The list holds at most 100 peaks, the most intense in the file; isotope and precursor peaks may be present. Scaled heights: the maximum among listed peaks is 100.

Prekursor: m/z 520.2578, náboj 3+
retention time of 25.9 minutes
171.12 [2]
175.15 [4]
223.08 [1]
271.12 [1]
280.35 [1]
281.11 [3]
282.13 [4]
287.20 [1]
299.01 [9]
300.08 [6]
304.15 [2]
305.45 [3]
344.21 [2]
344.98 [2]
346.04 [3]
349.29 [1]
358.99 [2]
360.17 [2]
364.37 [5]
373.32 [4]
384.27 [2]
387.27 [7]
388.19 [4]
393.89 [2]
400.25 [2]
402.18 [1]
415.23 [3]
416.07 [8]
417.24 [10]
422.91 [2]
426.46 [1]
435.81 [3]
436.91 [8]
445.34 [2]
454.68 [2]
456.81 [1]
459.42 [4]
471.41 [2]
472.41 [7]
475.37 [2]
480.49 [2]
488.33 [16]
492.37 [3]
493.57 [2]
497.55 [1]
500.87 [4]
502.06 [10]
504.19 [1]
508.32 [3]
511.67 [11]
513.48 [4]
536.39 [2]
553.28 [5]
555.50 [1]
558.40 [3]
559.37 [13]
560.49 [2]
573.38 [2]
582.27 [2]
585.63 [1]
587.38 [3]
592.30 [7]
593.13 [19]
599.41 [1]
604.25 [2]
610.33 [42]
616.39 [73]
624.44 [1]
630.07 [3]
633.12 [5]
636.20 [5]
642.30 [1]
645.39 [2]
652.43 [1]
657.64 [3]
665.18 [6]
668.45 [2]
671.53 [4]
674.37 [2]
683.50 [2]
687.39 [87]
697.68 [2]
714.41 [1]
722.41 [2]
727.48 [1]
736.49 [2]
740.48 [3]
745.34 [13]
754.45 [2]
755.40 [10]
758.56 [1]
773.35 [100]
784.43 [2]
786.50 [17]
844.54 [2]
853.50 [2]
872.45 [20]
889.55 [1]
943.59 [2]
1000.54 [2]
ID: HGATADGYVAGAAIER (99%)
Mods: none | Molecular formula: C66H103N21O23 | Theoretical neutral mass: 1557.7536 Da | Error: -1.3 ppm | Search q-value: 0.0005 | Observed mass: 1557.752 Da | Stretches of unproven order: H1-D6
What each peak is: y1 (175.15), y2 (304.15), y3 (417.24), y4 (488.33), y5 (559.37), y6 (616.39), y7 (687.39), y8 (786.50), y9^2 (475.37), b6 (553.28), b7 (610.33), b8 (773.35), b8^2 (387.27), b9 (872.45), b9^2 (436.91), b10 (943.59), b10^2 (472.41), b11 (1000.54), b11^2 (500.87), b7-18 (592.30), b8-18 (755.40), a8 (745.34), y5 isotope (560.49)

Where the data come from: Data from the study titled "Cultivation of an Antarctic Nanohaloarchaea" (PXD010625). Conditions of this sample: run type: fraction series; organism: Candidatus Nanohaloarchaeum antarcticus with Halorubrum lacusprofundi (enrichment co-culture); material: cells (whole cell protein extract); extract: SDS-PAGE gel slice, in-gel trypsin digest; fraction: gel slice 175-315 kDa. Proteolytic enzyme: trypsin. These spectra were measured on Orbitrap Fusion Lumos. Fragment tolerance: 0.5 m/z.